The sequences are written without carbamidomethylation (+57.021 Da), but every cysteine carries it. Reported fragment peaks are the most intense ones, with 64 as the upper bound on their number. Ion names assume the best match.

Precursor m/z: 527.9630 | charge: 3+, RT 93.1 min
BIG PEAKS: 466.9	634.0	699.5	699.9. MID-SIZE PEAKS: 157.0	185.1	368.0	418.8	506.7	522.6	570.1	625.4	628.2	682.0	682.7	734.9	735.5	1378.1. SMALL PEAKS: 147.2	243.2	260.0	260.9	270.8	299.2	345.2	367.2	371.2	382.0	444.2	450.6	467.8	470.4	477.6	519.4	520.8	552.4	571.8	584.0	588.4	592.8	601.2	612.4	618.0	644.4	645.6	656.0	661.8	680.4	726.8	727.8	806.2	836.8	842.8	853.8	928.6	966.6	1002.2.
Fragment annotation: 147.2 [y1 +K] | 260.0 [y2 +I] | 612.4 [y6] | 966.6 [y10] | 570.1 [y12^2+ +GD] | 634.0 [y13^2+ +Q] | 699.5 [y14^2+ +M] | 466.9 [y14^3+] | 734.9 [y15^2+ +A] | 185.1 [b2 +LA] | 444.2 [b4 +MQ] | 661.8 [b14^2+] | 157.0 [a2]
Ranked matches:
1) LAMQGDILGASAHGIK | almost certain, 99%
Modifications: none | Formula: C68H116N20O21S | Matched intensity: 49% | Protein match: Methylenetetrahydrofolate reductase (dnl_57470, A0A975BD66) | Species: Desulfonema limicola | Measured neutral mass: 1580.867 Da

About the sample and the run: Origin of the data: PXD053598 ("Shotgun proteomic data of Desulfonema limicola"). The sample was obtained from Desulfonema limicola str. Jadebusen. Cell pellets lysed in urea/thiourea buffer, reduced, alkylated, trypsin in-solution digest; 1 µg peptides on nanoRSLC trap plus 25 cm C18 column, 240-min gradient, captive spray ESI positive, amaZon speed ETD ion trap, top-20 MS/MS. Sample details: strain: Jadebusen; material: cells; extract: whole-cell urea/thiourea lysate, tryptic in-solution digest (shotgun). Proteins were digested with trypsin. The mass spectrometer was Bruker Daltonics amaZon series. Low-resolution MS/MS; allow 0.5 m/z on fragment masses.